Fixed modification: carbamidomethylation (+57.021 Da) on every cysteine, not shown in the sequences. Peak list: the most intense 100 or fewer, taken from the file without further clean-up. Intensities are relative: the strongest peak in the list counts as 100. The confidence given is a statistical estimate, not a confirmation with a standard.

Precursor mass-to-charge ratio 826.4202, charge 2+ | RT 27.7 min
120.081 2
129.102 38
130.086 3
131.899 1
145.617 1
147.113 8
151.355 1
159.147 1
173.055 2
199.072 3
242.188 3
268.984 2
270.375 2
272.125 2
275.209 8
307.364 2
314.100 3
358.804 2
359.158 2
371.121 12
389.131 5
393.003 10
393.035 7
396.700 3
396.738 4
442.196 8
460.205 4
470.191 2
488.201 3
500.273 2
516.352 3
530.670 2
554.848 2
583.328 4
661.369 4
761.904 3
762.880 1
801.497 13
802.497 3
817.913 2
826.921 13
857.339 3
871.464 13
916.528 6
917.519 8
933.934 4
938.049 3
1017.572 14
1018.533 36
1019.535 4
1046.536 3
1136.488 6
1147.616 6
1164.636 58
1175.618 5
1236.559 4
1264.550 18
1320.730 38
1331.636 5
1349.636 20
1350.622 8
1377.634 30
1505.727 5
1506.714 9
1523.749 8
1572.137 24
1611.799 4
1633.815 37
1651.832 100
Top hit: ESDGVFTDREQLKK [0.99]
Mods: none; Calculated monoisotopic mass: 1650.8213 Da; Precursor mass error: +2.7 ppm; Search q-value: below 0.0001; Observed mass: 1650.826 Da; Order taken from the database: S2-D3, R9-E10
What each peak is: 147.113 y1, 275.209 y2, 516.352 y4, 801.497 y6, 916.528 y7, 1017.572 y8, 1164.636 y9, 1320.730 y11, 761.904 y13^2, 389.131 b4, 488.201 b5, 1136.488 b10, 1264.550 b11, 1377.634 b12, 1505.727 b13, 129.102 y1-H2O, 130.086 y1-NH3, 1147.616 y9-NH3, 199.072 b2-H2O, 314.100 b3-H2O, 371.121 b4-H2O, 470.191 b5-H2O, 460.205 a5, 1236.559 a11, 1349.636 a12, 817.913 p-NH3^2, 1651.832 p, 272.125 DGV internal, 359.158 SDGV internal, 120.081 imm F, 802.497 y6 M+1

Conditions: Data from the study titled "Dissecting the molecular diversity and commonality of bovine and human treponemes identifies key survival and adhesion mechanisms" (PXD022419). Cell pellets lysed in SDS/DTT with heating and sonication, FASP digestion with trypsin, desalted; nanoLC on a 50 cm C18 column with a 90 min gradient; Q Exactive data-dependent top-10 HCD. Sample details: organism: Treponema phagedenis; material: cell pellet. Cleavage enzyme: trypsin. Run on Q Exactive.